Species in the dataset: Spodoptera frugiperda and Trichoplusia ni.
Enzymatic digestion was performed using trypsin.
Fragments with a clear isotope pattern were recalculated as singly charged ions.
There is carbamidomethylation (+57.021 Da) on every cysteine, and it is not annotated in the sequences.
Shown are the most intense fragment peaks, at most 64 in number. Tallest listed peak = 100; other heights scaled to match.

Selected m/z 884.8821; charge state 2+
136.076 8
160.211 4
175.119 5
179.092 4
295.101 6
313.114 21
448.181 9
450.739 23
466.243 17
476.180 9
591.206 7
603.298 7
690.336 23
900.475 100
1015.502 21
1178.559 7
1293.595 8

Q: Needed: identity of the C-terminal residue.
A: Arginine (R)

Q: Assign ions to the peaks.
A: y1 +R at 175.119, y4 +AGY at 466.243, y5 +H at 603.298, y6 +S at 690.336, y8 +PI at 900.475, y8²⁺ at 450.739, y9 +D at 1015.502, y10 +Y at 1178.559, y11 +D at 1293.595, b3 +(-17.03)-QSN at 313.114, b4 +Y at 476.180, b5 +D at 591.206, b3-H2O at 295.101, a4 at 448.181, Y immonium at 136.076

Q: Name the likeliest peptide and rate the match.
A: (-17.03)-QSNYDYDPISHAGYR
How sure: confident
Not ruled out: nothing close

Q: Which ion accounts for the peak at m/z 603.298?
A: m/z 603.298, ion y5, the last 5 residues (HAGYR), charge 1+.

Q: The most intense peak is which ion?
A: The annotation at m/z 900.475 is y8, which stands for the last 8 residues (PISHAGYR), charge 1+.

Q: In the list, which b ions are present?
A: b3, b4 and b5.

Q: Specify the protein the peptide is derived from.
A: Titin (LOC118265498, A0A9R0EHQ4, Spodoptera frugiperda), residues 1124 to 1138 (shared; other genes: 1).